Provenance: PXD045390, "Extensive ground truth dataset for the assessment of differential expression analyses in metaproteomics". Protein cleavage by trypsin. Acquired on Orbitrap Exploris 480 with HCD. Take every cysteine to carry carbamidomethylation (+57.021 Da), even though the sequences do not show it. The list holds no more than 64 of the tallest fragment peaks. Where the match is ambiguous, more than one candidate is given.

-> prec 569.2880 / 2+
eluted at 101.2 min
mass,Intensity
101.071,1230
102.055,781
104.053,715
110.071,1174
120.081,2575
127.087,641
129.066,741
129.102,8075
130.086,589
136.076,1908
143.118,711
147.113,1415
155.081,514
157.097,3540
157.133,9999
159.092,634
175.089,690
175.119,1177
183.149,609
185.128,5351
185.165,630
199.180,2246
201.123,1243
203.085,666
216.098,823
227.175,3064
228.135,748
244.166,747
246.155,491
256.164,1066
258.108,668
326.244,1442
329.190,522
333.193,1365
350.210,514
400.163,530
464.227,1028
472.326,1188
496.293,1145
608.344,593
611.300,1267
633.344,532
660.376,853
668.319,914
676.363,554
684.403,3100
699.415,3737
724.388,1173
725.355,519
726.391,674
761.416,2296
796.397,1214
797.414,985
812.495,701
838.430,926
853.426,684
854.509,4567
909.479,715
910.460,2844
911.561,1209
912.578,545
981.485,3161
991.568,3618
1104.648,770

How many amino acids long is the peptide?
10 residues in total.

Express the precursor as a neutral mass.
1136.561 Da. Working: subtract the proton mass 1.00728 from the m/z, then multiply by 2.

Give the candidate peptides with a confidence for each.
GVAGEIFMWK
Chance of being right: 90%

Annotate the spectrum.
ion	m/z
imm. E	102.055
imm. M	104.053
imm. F	120.081
a2	129.102
y1-NH3	130.086
y1	147.113
b2	157.097
imm. W	159.092
b3	228.135
internal-AGE	258.108
y2	333.193
y3	464.227
y4	611.300
y5	724.388
y6	853.426
y7	910.460
y8	981.485
Another precursor seems to contribute: ALAMSQIHGLPDLIAR (3+), giving y1 175.119, b2 185.128, y2 246.155, b3 256.164, y4 472.326, y6 684.403, y8 854.509, y9 991.568, y10 1104.648